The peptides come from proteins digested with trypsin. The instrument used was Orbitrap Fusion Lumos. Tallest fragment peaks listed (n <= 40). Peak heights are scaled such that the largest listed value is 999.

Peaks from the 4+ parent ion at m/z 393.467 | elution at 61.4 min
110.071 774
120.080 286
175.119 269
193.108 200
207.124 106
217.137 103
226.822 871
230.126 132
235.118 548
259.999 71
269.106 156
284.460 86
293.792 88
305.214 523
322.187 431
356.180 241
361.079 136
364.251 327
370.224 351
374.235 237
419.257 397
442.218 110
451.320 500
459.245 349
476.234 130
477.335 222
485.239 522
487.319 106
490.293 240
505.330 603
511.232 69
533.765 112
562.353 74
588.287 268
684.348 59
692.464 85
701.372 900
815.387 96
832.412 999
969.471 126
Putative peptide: (tmtpro)-SIPHMLEHFR [confident, 99%]
Modifications: a TMTpro tag on the N-terminus
Molecular formula: C65[13C]7H112N18[15N]2O17S
Matched intensity: 74%
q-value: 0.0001
Precursor neutral mass: 1569.839 Da
Order not fixed by the main ion series: S1-I2
Annotation: 110.071 = immonium H | 120.080 = immonium F | 175.119 = y1 | 207.124 = PH-CO internal | 230.126 = y3++ | 235.118 = PH internal | 269.106 = HM internal | 305.214 = tag ion | 322.187 = y2 | 356.180 = y8+++ | 364.251 = a1 | 370.224 = b4++ | 442.218 = y3-NH3 | 459.245 = y3 | 476.234 = y7-H2O++ | 477.335 = a2 | 485.239 = y7++ | 487.319 = b2-H2O | 505.330 = b2 | 511.232 = HMLE internal | 533.765 = y8++ | 588.287 = y4 | 684.348 = y5-NH3 | 701.372 = y5 | 815.387 = y6-NH3 | 832.412 = y6 | 969.471 = y7